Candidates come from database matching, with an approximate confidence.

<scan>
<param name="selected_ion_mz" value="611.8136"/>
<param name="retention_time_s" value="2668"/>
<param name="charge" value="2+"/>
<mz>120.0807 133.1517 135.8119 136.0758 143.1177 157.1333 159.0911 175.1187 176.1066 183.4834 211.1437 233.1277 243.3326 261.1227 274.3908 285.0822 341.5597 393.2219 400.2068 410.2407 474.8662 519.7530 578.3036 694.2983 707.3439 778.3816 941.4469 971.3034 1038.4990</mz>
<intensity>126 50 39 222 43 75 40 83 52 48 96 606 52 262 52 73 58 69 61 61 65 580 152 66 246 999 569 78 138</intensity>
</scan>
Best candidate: LAPYAENAAFR, probability 99%
Molecular formula: C56H83N15O16
Matched intensity: 82%
Protein match: Alpha-1,4 glucan phosphorylase (THSYN_07805, A0A2K8U5L3)
Protein's organism: Candidatus Thiodictyon
Assigned peaks:
120.0807,F immonium
136.0758,Y immonium
157.1333,a_2
175.1187,y_1
233.1277,internal PY-CO
261.1227,internal PY
393.2219,y_3
519.7530,y_9^2
578.3036,y_5
707.3439,y_6
778.3816,y_7
941.4469,y_8
1038.4990,y_9

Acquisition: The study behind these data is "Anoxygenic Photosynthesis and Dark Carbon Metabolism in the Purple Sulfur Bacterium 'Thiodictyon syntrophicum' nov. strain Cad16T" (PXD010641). Sample: Candidatus Thiodictyon syntrophicum str. Cad16. Peptides were produced with trypsin as the protease. MS instrument: Q Exactive | fragmentation: HCD.